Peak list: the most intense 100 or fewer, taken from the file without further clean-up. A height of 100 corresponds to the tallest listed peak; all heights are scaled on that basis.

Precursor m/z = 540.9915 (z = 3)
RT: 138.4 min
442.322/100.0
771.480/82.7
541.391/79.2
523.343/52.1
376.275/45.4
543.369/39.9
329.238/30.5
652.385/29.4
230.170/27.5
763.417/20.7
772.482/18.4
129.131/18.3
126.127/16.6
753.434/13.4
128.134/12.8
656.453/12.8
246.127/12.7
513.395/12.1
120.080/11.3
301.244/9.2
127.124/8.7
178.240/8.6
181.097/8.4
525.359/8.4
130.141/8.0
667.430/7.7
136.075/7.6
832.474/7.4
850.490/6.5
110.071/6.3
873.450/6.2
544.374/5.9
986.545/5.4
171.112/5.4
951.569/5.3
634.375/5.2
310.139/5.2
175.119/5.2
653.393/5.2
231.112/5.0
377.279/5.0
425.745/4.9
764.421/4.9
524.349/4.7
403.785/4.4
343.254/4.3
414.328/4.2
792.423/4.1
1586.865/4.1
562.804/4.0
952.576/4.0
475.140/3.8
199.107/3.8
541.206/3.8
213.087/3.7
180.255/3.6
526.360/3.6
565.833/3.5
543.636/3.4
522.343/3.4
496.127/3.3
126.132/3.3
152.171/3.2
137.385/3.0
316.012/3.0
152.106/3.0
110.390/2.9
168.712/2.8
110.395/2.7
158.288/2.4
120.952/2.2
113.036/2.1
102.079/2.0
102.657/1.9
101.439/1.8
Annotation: [(376.275, "y1"), (523.343, "y2"), (652.385, "y3"), (753.434, "y4"), (850.490, "y5"), (425.745, "y5++"), (329.238, "b1"), (442.322, "b2"), (543.369, "b3"), (656.453, "b4"), (771.480, "b5"), (634.375, "y3-H2O"), (832.474, "y5-H2O"), (525.359, "b3-H2O"), (951.569, "b7-H2O"), (301.244, "a1"), (414.328, "a2"), (171.112, "int. PT-CO"), (181.097, "int. PT-H2O"), (199.107, "int. PT"), (213.087, "int. DP"), (120.080, "imm F"), (230.170, "intact tag"), (126.127, "reporter"), (126.132, "reporter"), (127.124, "reporter"), (128.134, "reporter"), (129.131, "reporter"), (130.141, "reporter"), (377.279, "y1 isotope"), (524.349, "y2 isotope"), (526.360, "b3-H2O isotope"), (544.374, "b3 isotope"), (653.393, "y3 isotope"), (772.482, "b5 isotope"), (952.576, "b7-H2O isotope")]
Proposed peptide: (tmt)-VLTIDPTEFK(tmt)
Certainty: 0.99
Formula: C70[13C]8H127N13[15N]2O21 | Calculated monoisotopic mass: 1619.9540 Da | Precursor error: -0.8 ppm | Explained intensity: 70% | Taxon: Felis catus | Measured neutral mass: 1619.953 Da | Residues whose order the peaks leave open: none

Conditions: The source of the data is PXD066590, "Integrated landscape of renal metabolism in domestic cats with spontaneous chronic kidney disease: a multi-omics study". The origin of the sample is Felis catus. Experimental condition: material: kidney medulla. Protease used: trypsin. Spectra from Orbitrap Fusion Lumos.